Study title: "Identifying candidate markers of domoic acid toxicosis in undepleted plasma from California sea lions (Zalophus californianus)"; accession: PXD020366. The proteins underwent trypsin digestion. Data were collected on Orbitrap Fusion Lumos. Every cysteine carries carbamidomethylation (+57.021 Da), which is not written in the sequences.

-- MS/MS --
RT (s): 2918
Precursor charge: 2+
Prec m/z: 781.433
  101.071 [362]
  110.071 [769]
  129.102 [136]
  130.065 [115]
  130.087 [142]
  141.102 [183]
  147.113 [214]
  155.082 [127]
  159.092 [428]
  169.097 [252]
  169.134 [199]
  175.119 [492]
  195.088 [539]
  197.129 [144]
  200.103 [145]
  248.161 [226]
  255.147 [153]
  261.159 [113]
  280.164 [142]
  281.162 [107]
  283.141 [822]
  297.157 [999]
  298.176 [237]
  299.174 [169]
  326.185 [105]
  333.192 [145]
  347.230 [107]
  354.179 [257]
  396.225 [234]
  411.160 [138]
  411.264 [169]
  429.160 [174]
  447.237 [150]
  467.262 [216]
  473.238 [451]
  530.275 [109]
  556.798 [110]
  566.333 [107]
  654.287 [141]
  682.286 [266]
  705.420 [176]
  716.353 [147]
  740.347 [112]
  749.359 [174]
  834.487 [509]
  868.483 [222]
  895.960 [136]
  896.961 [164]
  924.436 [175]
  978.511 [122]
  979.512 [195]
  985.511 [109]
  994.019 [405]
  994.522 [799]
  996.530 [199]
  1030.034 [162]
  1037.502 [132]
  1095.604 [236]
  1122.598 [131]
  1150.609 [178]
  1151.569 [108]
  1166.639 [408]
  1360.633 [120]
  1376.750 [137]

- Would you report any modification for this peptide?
  No modifications to list.

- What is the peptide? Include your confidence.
  PAQVAVQYSGTLVTK
ID confidence: secure, 99%
Next best: none

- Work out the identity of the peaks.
  147.113 [y1] | 248.161 [y2] | 347.230 [y3] | 705.420 [y7] | 868.483 [y8] | 996.530 [y9] | 1095.604 [y10] | 1166.639 [y11] | 169.097 [b2] | 297.157 [b3] | 396.225 [b4] | 467.262 [b5] | 566.333 [b6] | 129.102 [y1-H2O] | 130.087 [y1-NH3] | 979.512 [y9-NH3] | 1376.750 [y13-NH3] | 141.102 [a2] | 299.174 [AQV internal] | 101.071 [immonium Q]

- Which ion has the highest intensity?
  The signal at m/z 297.157 corresponds to b3, namely the first 3 residues (PAQ), charge 1+.

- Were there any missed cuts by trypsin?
  None present.

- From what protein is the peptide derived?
  Alpha-2-macroglobulin (LOC113922167, A0A6J2D0A8), residues 1276 to 1290.

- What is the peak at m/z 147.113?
  That peak, m/z 147.113, is y1: the last residue (K), charge 1+.